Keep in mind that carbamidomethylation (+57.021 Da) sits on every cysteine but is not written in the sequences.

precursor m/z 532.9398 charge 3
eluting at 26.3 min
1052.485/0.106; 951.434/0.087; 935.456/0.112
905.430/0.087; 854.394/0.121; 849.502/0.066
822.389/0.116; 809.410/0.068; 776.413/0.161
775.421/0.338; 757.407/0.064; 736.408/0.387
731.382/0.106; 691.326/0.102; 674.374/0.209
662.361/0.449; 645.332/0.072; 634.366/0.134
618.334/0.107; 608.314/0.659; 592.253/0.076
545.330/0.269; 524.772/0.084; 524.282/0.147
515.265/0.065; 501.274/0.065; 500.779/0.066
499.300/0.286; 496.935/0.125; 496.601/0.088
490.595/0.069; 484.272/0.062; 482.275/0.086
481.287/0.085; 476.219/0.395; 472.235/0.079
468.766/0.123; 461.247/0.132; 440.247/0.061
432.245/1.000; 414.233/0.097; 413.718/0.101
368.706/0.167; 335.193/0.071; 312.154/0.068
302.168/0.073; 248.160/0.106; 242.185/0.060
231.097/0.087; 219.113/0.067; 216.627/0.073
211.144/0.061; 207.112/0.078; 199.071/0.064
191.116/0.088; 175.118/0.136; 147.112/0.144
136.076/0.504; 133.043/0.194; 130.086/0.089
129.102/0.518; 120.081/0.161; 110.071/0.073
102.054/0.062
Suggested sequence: QRITYCTEIPSTK
Chance of being right: 0.99
PTMs: only the fixed ones | Elemental formula: C68H113N19O23S | Explained intensity: 55% | Bonds covered: 9 of 12
Ion assignments: 102.054 (E immonium) | 129.102 (y1-H2O+) | 130.086 (y1-NH3+) | 133.043 (C(cam) immonium) | 136.076 (Y immonium) | 147.112 (y1+) | 191.116 (b3-NH3++) | 211.144 (int(IP)) | 216.627 (y4++) | 231.097 (int(TE)) | 248.160 (y2+) | 335.193 (y3+) | 414.233 (y4-H2O+) | 432.245 (y4+) | 481.287 (b4-H2O+) | 482.275 (b4-NH3+) | 499.300 (b4+) | 545.330 (y5+) | 634.366 (a5+) | 645.332 (b5-NH3+) | 662.361 (b5+) | 674.374 (y6+) | 757.407 (y7-H2O+) | 775.421 (y7+) | 822.389 (b6+) | 905.430 (b7-H2O+) | 935.456 (y8+) | 1052.485 (b8+)

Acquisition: Recorded for this sample: run type: standard. MS2 fragmentation method: HCD. Source: synthetic peptides.